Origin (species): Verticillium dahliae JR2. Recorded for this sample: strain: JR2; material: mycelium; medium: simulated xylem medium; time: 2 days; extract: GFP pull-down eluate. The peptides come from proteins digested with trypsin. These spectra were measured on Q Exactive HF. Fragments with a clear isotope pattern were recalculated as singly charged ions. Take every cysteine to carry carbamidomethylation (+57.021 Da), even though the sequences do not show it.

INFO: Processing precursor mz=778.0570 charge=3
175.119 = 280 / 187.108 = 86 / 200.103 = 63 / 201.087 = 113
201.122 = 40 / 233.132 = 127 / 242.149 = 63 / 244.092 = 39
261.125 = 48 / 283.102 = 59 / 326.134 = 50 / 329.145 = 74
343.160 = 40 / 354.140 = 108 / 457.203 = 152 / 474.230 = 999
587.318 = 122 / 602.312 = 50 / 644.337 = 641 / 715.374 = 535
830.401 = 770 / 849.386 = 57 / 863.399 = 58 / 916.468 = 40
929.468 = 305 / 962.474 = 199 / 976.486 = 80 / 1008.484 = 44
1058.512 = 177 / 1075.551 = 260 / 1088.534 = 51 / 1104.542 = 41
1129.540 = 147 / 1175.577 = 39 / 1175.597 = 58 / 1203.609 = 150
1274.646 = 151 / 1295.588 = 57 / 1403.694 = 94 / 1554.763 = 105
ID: VSTGYFHGLIQAEVDAGIPSDR - 99%
Mods: none; Theoretical neutral mass: 2331.1495 Da; Mass error: -0.2 ppm; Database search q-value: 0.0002; Source protein: Acyl-protein thioesterase 1 (BJF96_g5305, A0A2J8DYI4); Location: 155-176; Species: Verticillium dahliae; Residues whose order the peaks leave open: V1-S2, T3-G8, P19-D21
Peak labels: 175.12 y1, 474.23 y4, 587.32 y5, 644.34 y6, 715.37 y7, 830.40 y8, 929.47 y9, 1058.51 y10, 1129.54 y11, 187.11 b2, 849.39 b8, 962.47 b9, 1075.55 b10, 1203.61 b11, 602.31 b11^2, 1274.65 b12, 1403.69 b13, 457.20 y4-17, 200.10 internal-QA, 201.09 internal-AE, 242.15 internal-IQ, 244.09 internal-DAG, 329.15 internal-QAE, 343.16 internal-VDAG